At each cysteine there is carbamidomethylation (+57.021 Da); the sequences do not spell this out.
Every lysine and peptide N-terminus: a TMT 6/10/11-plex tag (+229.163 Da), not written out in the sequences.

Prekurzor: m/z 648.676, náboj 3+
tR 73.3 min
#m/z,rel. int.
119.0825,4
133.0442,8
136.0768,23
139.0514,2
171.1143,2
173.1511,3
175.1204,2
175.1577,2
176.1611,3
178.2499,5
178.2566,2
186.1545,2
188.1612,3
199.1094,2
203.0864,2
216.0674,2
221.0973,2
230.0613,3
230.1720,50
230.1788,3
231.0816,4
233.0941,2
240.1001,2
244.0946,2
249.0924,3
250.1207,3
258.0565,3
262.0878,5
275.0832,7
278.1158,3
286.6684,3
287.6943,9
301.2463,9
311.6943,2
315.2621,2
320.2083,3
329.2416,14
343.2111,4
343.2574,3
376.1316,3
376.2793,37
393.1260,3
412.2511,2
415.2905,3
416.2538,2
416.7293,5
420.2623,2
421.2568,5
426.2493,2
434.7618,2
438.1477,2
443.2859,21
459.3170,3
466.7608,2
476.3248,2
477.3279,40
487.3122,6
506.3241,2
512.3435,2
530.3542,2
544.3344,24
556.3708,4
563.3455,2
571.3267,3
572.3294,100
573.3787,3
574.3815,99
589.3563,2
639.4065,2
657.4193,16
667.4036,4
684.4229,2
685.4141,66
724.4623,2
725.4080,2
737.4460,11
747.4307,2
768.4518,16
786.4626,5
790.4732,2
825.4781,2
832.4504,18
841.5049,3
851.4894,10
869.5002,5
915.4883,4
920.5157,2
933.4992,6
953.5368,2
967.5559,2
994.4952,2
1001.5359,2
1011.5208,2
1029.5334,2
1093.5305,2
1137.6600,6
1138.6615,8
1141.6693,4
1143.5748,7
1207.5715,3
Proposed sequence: VNEIM[Oxidation]TCNYPTK, 0.99
PTMs: oxidation on M5
Elemental formula: C78[13C]8H140N18[15N]2O26S2
Calculated mass: 1942.9898 Da
Explained intensity: 81%
Stretches of unproven order: none
Explained peaks: {"immonium C(cam)": 133.0442, "immonium Y": 136.0768, "int. PT-CO": 171.1143, "int. PT": 199.1094, "int. M[Oxidation]T-CO": 221.0973, "whole tag": 230.1720, "int. M[Oxidation]T-H2O": 231.0816, "int. NE": 244.0946, "int. M[Oxidation]T": 249.0924, "int. NY-CO": 250.1207, "int. TC": 262.0878, "int. CN": 275.0832, "int. NY": 278.1158, "y3++": 287.6943, "a1+": 301.2463, "b1+": 329.2416, "int. TCN": 376.1316, "y1+": 376.2793, "a2+": 415.2905, "y5++": 426.2493, "int. CNY": 438.1477, "b2+": 443.2859, "y2-H2O+": 459.3170, "y2+": 477.3279, "a3+": 544.3344, "y3-H2O+": 556.3708, "b3+": 572.3294, "y3+": 574.3815, "a4+": 657.4193, "b4-H2O+": 667.4036, "b4+": 685.4141, "y4+": 737.4460, "b5-CH4SO+": 768.4518, "b5+": 832.4504, "y5+": 851.4894, "b6-CH4SO+": 869.5002, "b6-H2O+": 915.4883, "b6+": 933.4992, "y6-NH3+": 994.4952, "y6+": 1011.5208, "b7-CH4SO+": 1029.5334, "b7+": 1093.5305, "b8-CH4SO+": 1143.5748, "b8+": 1207.5715}

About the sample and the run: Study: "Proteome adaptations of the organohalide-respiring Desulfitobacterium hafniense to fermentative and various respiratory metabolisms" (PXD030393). The biological material was derived from Desulfitobacterium hafniense DCB-2. Sample conditions: strain: DCB-2; material: cells; extract: OFF-Gel peptide fraction; fraction: 07. Protease for the digest: trypsin. The mass spectrometer used was Orbitrap Fusion Lumos, with HCD as the fragmentation method.